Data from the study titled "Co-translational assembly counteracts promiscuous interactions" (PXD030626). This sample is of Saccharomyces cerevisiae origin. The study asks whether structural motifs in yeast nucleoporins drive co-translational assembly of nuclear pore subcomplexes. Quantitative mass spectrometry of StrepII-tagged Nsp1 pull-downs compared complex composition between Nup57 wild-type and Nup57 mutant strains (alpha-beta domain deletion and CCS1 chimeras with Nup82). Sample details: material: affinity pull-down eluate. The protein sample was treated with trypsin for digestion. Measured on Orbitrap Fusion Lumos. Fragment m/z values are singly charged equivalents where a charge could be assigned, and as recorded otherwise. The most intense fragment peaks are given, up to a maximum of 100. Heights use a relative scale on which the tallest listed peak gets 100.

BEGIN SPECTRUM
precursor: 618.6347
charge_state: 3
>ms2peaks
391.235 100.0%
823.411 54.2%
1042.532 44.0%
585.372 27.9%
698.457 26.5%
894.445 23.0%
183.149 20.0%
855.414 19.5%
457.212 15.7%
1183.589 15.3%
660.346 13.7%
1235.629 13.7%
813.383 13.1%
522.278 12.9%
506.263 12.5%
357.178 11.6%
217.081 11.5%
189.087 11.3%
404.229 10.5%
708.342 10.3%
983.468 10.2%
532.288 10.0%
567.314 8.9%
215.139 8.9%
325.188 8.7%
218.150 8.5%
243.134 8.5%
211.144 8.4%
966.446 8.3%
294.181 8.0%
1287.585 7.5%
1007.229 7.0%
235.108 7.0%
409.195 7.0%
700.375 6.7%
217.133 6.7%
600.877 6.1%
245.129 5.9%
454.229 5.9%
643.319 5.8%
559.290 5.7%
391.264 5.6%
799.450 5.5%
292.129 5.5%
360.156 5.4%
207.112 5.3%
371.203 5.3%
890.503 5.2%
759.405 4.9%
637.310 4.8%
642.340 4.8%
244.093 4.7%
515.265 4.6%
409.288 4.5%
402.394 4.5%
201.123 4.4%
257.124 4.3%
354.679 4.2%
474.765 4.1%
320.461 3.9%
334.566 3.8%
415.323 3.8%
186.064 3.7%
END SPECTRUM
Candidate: IENPLMDFAYQQWAK (99%)
Precursor mass error: +0.3 ppm | Bond coverage: 11 of 14 | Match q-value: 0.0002 | Protein match: 2-methoxy-6-polyprenyl-1,4-benzoquinol methylase, mitochondrial (COQ5, P49017) | Residues: 231-245 | Taxon: Saccharomyces cerevisiae | Residues whose order the peaks leave open: I1-E2, M6-D7, A14-K15
Fragment ions:
201.123,y2-NH3
215.139,a2
218.150,y2
243.134,b2
325.188,internal NPL
357.178,b3
360.156,internal LMD
404.229,y3
454.229,b4
457.212,internal PLMD
515.265,y4-NH3
532.288,y4
567.314,b5
643.319,y5-NH3
660.346,y5
813.383,b7
823.411,y6
894.445,y7
1287.585,y10